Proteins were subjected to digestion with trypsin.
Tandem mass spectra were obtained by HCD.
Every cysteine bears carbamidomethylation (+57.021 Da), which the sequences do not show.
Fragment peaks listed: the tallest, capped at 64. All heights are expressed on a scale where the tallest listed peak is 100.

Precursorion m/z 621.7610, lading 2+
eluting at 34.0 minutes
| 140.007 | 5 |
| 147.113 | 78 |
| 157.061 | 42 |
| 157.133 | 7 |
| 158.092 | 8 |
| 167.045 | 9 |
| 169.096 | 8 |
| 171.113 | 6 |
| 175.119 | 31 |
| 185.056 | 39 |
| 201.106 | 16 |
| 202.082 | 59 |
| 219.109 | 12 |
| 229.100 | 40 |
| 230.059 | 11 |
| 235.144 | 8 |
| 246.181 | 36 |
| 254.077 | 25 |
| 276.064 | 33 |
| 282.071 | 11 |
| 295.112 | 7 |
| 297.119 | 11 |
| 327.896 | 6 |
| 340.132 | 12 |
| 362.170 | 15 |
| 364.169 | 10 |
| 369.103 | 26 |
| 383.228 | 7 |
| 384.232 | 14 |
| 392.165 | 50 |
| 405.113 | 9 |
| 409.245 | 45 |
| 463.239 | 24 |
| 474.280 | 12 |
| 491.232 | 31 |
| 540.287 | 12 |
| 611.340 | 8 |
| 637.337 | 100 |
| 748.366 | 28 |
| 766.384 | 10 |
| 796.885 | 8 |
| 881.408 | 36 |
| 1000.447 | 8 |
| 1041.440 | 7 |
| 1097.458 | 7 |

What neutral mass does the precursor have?
Mass (neutral) 1241.507 Da, computed as (m/z − 1.00728) × 2.

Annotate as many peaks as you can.
147.11 y1, 246.18 y2, 409.25 y3, 540.29 y4, 637.34 y5, 766.38 y6, 881.41 y7, 1041.44 y8, 202.08 b2, 748.37 y6-H2O, 185.06 b2-NH3, 201.11 internal PM-CO, 229.10 internal PM, 276.06 internal CD, 295.11 internal MY, 392.17 internal PMY, 491.23 internal PMYV

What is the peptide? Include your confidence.
SNCDEPMYVK, probability 99%

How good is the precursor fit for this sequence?
Expected m/z 621.7601; deviation +1.4 ppm.

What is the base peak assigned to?
m/z 637.337 corresponds to y5, i.e. the last 5 residues (PMYVK), charge 1+.

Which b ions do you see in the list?
b2.